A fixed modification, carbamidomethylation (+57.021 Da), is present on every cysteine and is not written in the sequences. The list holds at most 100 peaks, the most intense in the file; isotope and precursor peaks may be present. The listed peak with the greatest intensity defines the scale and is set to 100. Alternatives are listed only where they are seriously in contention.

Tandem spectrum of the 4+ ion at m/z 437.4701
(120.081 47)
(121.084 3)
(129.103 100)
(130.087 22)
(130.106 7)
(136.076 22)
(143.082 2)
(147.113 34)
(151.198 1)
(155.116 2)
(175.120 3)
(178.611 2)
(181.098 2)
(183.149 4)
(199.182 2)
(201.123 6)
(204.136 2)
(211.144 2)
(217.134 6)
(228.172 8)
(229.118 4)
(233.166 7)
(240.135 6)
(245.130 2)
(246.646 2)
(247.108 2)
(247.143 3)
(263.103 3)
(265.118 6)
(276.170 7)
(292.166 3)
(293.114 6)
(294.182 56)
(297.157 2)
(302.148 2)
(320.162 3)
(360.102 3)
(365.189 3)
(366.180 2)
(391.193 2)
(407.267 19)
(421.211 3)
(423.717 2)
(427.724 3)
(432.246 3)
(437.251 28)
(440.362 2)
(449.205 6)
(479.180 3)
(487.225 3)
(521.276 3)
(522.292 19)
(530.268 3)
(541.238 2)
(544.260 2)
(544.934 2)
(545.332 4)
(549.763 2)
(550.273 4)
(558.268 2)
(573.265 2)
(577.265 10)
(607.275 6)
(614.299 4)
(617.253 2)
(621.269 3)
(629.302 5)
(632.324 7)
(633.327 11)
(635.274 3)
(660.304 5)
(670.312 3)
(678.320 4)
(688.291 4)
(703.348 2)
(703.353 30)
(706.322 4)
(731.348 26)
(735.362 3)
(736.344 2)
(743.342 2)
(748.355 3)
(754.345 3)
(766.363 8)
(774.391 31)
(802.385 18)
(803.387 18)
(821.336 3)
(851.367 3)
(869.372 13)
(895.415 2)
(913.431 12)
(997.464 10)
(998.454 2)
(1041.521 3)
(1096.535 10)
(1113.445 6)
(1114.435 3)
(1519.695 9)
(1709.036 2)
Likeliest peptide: VKYEGEKFDEDLFK
Probability: 99%
Also possible: none
Modified residues: none | Formula: C81H119N17O26 | Calculated mass: 1745.8512 Da | Precursor mass error: +0.0 ppm | Explained intensity: 52% | Cleavages seen: 10 of 13 | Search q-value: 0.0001 | Species: Trichoplusia ni
Ion assignments: y1-H2O = 129.10, y2 = 294.18, immonium F = 120.08, y1 = 147.11, immonium Y = 136.08, y1-NH3 = 130.09, y4 = 522.29, y3 = 407.27, y7 = 913.43, y5-H2O = 633.33, b9 = 1096.54, y12 = 1519.70, y6 = 766.36, b2 = 228.17, y2-H2O = 276.17, y1-H2O isotope = 130.11, y10++ = 614.30, internal-KYE = 421.21, internal-DED = 360.10, internal-YEGE = 479.18, immonium F isotope = 121.08, y11-NH3++ = 670.31, y6-H2O = 748.36, y8 = 1041.52, b9+++ = 366.18, y7-H2O = 895.42, y3++ = 204.14, b2-NH3 = 211.14

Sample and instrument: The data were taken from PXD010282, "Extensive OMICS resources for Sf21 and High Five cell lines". Organisms in this study: Spodoptera frugiperda and Trichoplusia ni. Sample details: strain: High Five; material: cells; extract: tryptic peptides, high pH reversed-phase prefractionated; method: MaxQuant Andromeda peak list, HCD FTMS. The protein sample was treated with trypsin for digestion. Fragment m/z values are singly charged equivalents where a charge could be assigned, and as recorded otherwise.